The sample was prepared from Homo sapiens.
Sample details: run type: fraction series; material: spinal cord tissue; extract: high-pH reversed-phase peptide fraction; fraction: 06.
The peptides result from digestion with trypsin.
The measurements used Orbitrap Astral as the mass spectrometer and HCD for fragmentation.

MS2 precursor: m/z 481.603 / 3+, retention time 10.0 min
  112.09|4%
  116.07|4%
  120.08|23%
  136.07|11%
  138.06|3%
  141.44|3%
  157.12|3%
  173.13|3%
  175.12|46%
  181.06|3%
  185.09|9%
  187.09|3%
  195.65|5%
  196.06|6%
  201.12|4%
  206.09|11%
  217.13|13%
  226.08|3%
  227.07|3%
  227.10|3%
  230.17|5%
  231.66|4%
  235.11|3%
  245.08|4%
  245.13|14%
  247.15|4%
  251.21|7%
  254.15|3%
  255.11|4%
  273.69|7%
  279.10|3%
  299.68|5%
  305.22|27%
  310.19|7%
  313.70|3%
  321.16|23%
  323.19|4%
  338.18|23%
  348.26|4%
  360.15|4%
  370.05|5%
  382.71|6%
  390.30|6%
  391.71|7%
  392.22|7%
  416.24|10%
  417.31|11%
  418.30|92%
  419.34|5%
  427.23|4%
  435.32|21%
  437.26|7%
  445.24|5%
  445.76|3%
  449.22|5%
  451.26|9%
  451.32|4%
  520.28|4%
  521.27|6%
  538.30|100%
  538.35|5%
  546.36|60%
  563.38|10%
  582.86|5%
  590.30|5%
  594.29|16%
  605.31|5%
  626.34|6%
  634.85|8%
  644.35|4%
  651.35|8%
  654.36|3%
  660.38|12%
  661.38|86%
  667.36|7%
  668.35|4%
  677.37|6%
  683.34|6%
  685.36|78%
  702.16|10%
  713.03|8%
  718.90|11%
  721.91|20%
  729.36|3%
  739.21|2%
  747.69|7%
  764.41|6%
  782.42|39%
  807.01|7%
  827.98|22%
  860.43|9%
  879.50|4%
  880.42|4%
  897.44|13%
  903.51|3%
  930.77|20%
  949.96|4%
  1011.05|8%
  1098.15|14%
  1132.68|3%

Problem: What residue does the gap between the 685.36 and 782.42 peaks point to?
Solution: That is a gap of 97.06, so it matches proline (P) (residue mass 97.05).

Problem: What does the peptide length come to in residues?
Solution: Its length is 9 residues.

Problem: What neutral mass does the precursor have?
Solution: The calculation (m/z − 1.00728) × 3 returns 1441.787 Da.

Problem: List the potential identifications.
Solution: [+304.2071]-LQDPFSLYR
Estimated confidence: 99%

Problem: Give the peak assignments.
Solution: {"imm R-NH3": 112.09, "imm F": 120.08, "imm Y": 136.07, "y(1)": 175.12, "internal-SL": 201.12, "internal-PF-CO": 217.13, "internal-FS": 235.11, "internal-PF": 245.13, "cleaved tag": 305.22, "y(2)-NH3": 321.16, "y(2)": 338.18, "internal-DPF": 360.15, "y(6)-H2O^2": 382.71, "a(1)": 390.30, "y(6)^2": 391.71, "b(1)": 418.30, "internal-PFSL": 445.24, "y(7)^2": 449.22, "y(3)": 451.26, "y(4)-H2O": 520.28, "y(4)-NH3": 521.27, "y(4)": 538.30, "b(2)": 546.36, "b(3)-NH3": 644.35, "b(3)": 661.38, "y(5)-H2O": 667.36, "y(5)": 685.36, "y(6)-H2O": 764.41, "y(6)": 782.42, "y(7)-NH3": 880.42, "y(7)": 897.44}

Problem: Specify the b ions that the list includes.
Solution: b1, b2 and b3.

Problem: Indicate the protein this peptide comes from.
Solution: Succinate dehydrogenase [ubiquinone] iron-sulfur subunit, mitochondrial (SDHB, P21912), residues 234 to 242.

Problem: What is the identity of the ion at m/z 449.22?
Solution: Identity of m/z 449.22: y(7)^2 - the last 7 residues (DPFSLYR), charge 2+.

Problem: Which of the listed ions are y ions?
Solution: y1, y2, y3, y4, y5, y6 and y7.